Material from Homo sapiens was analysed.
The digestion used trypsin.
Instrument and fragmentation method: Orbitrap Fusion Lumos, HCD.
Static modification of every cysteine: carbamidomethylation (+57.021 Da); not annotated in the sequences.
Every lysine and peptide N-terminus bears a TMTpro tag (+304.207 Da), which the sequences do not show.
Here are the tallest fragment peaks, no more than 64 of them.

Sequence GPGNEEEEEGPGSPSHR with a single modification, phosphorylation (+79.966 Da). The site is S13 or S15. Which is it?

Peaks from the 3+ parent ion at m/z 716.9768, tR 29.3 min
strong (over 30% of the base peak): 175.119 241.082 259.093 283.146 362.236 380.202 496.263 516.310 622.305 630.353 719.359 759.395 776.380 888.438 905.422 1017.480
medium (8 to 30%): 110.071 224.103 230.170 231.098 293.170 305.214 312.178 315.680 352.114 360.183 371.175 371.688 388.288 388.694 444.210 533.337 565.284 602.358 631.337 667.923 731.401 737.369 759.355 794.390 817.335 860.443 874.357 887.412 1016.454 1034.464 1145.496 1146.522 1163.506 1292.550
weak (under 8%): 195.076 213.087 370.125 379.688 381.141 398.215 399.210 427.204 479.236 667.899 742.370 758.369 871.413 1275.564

Modified at S13: GPGNEEEEEGPGS(+79.97)PSHR. The site that agrees with y3 at 399.210 and y4 at 496.263 is S13 and not S15.

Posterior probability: 0.99
Marked peaks: imm. H at 110.071, y1 at 175.119, int(EE-CO) at 231.098, int(EE-H2O) at 241.082, int(EE) at 259.093, y5-H3PO4²⁺ at 283.146, intact tag at 305.214, y2 at 312.178, y7-H3PO4²⁺ at 360.183, b1 at 362.236, y8-H3PO4²⁺ at 388.694, y3 at 399.210, y4-NH3 at 479.236, y4 at 496.263, b3 at 516.310, y5-H3PO4 at 565.284, a4 at 602.358, y6-H3PO4 at 622.305, b4 at 630.353, y7-H3PO4 at 719.359, a5 at 731.401, b5-NH3 at 742.370, b5 at 759.395, y8-H3PO4 at 776.380, y7 at 817.335, a6 at 860.443, b6-NH3 at 871.413, y8 at 874.357, b6 at 888.438, y9-H3PO4 at 905.422, b7 at 1017.480, y10-H3PO4 at 1034.464, b8 at 1146.522, y11-H3PO4 at 1163.506, b9 at 1275.564, y12-H3PO4 at 1292.550